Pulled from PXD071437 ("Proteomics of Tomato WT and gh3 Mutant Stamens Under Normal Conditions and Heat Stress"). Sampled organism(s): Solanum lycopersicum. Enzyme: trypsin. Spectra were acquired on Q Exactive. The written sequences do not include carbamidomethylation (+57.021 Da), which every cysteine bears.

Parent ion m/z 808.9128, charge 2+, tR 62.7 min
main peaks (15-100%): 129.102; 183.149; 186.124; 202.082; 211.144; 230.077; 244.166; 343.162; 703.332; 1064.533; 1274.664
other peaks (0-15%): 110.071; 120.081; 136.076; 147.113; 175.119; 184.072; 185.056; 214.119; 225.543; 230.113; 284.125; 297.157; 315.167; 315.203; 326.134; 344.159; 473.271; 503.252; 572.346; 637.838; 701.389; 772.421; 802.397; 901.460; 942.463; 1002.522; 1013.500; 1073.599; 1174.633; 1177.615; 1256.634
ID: NDIPIYEAEVGTAPK [secure, 99%]
Molecular formula: C72H113N17O25 | Theoretical neutral mass: 1615.8094 Da | Mass error: +1.0 ppm | Share of listed intensity explained: 81% | Bonds covered: 12 of 14 | Precursor neutral mass: 1615.811 Da | Order taken from the database: N1-D2, G11-T12
Fragment matches: 147.113 = y1 +K, 244.166 = y2 +P, 315.203 = y3 +A, 473.271 = y5 +GT, 572.346 = y6 +V, 701.389 = y7 +E, 772.421 = y8 +A, 901.460 = y9 +E, 1064.533 = y10 +Y, 1177.615 = y11 +I, 1274.664 = y12 +P, 637.838 = y12^2+, 230.077 = b2 +ND, 343.162 = b3 +I, 129.102 = y1-H2O, 326.134 = b3-NH3, 202.082 = a2, 315.167 = a3, 183.149 = int. IP-CO, 211.144 = int. IP, 230.113 = int. GTA, 503.252 = int. PIYE, 703.332 = int. PIYEAE, 136.076 = Y immonium